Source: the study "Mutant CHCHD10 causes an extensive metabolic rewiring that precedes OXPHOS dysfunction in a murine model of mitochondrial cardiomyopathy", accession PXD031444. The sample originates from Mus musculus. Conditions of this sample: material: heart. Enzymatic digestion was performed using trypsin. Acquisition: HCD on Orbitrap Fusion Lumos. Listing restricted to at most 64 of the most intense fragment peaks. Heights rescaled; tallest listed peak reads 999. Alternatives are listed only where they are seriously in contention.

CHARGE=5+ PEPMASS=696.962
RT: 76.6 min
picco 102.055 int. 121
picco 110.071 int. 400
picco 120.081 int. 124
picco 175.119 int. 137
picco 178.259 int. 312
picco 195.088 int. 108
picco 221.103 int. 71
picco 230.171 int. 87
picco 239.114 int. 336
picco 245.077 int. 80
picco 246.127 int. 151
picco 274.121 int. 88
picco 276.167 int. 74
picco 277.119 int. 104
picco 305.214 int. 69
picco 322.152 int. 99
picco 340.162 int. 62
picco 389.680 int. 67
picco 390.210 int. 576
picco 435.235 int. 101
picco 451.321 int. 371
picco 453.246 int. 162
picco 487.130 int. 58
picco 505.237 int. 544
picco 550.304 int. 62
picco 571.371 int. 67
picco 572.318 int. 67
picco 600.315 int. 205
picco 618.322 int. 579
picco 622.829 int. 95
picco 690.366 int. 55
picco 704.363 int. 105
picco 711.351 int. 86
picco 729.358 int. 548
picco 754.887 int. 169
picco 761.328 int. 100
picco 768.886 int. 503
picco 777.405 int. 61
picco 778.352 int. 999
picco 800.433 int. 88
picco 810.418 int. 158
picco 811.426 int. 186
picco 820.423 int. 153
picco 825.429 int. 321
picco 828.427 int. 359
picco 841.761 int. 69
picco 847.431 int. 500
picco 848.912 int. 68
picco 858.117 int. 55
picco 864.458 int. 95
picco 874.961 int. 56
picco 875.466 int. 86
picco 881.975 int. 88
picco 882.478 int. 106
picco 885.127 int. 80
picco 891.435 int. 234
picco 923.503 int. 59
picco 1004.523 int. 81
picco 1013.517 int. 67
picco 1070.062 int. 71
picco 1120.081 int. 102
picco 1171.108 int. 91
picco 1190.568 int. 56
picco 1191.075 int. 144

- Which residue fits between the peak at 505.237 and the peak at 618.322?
  gap=113.085; residue=leucine or isoleucine (L/I); residue mass=113.084

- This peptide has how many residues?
  A total of 26 residues.

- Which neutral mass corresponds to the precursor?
  3479.774 Da, obtained as 5 × (m/z − 1.00728).

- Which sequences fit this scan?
  HTTIFEVLPEK[TMTpro]ADRDQYELLC[Carbamidomethyl]LDNTR
Estimated confidence: secure

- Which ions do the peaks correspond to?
  175.119 -> y1+ +R; 276.167 -> y2+ +T; 390.210 -> y3+ +N; 505.237 -> y4+ +D; 618.322 -> y5+ +L; 778.352 -> y6+ +C[Carbamidomethyl]; 389.680 -> y6++; 891.435 -> y7+ +L; 1004.523 -> y8+ +L; 847.431 -> y18+++; 885.127 -> y19+++ +L; 239.114 -> b2+ +HT; 340.162 -> b3+ +T; 453.246 -> b4+ +I; 600.315 -> b5+ +F; 729.358 -> b6+ +E; 828.427 -> b7+ +V; 761.328 -> y6-NH3+; 221.103 -> b2-H2O+; 322.152 -> b3-H2O+; 435.235 -> b4-H2O+; 711.351 -> b6-H2O+; 810.418 -> b7-H2O+; 923.503 -> b8-H2O+; 572.318 -> a5+; 800.433 -> a7+; 246.127 -> int(LC[Carbamidomethyl]-CO); 274.121 -> int(LC[Carbamidomethyl]); 277.119 -> int(FE); 102.055 -> imm(E); 110.071 -> imm(H); 120.081 -> imm(F); 305.214 -> whole tag

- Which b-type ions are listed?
  b2, b3, b4, b5, b6 and b7.

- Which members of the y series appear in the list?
  y1, y2, y3, y4, y5, y6, y7, y8, y18 and y19.

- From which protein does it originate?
  Serotransferrin (Tf, Q921I1), residues 226 to 251.

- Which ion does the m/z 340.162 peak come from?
  m/z 340.162 is labelled b3+, which refers to the first 3 residues (HTT), charge 1+.